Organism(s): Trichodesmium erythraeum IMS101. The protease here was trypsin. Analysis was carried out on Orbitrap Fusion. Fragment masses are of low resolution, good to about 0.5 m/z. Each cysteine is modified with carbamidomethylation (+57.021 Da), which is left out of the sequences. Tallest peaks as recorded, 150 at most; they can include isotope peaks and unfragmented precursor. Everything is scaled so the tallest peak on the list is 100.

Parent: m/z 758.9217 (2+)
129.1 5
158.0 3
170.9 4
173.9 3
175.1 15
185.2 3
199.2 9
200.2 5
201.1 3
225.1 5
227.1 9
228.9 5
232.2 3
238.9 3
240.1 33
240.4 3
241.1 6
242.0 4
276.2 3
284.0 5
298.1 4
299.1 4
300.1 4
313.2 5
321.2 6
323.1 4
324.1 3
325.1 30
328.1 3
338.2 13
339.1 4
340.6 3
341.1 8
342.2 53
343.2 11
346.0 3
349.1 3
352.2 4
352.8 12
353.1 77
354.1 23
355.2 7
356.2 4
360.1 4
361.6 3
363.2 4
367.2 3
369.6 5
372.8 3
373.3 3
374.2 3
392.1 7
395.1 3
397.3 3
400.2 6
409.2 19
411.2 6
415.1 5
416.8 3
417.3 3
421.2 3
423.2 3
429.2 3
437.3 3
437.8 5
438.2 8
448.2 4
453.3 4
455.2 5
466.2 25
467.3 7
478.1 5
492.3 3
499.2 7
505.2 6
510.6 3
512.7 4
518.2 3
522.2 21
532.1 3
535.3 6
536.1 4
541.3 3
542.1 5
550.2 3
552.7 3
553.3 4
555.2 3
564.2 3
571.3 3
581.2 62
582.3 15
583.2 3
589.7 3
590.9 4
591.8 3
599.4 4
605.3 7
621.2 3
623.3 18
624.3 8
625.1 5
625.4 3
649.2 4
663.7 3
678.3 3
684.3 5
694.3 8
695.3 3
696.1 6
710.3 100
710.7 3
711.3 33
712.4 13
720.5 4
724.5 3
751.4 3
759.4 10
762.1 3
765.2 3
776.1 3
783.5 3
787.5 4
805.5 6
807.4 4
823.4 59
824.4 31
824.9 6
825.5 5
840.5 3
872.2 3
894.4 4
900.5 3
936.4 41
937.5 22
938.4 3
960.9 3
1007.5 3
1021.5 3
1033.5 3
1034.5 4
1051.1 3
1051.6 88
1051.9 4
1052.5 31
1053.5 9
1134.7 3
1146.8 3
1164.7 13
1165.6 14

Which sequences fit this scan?
[Gln->pyro-Glu]-QQLLDLLSTLAYR, 99%

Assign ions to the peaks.
175.1 → y1
338.2 → y2
409.2 → y3
522.2 → y4
623.3 → y5
710.3 → y6
823.4 → y7
936.4 → y8
1051.6 → y9
1164.7 → y10
240.1 → b2
353.1 → b3
466.2 → b4
581.2 → b5
694.3 → b6
807.4 → b7
894.4 → b8
158.0 → y1-17
321.2 → y2-17
392.1 → y3-17
605.3 → y5-18
1033.5 → y9-18
1034.5 → y9-17
448.2 → b4-18
564.2 → b5-17
325.1 → a3
438.2 → a4
553.3 → a5
354.1 → b3 isotope
467.3 → b4 isotope
582.3 → b5 isotope
624.3 → y5 isotope
695.3 → b6 isotope
824.4 → y7 isotope
937.5 → y8 isotope

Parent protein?
Orotate phosphoribosyltransferase (pyrE, Q112A1), residues 23 to 35.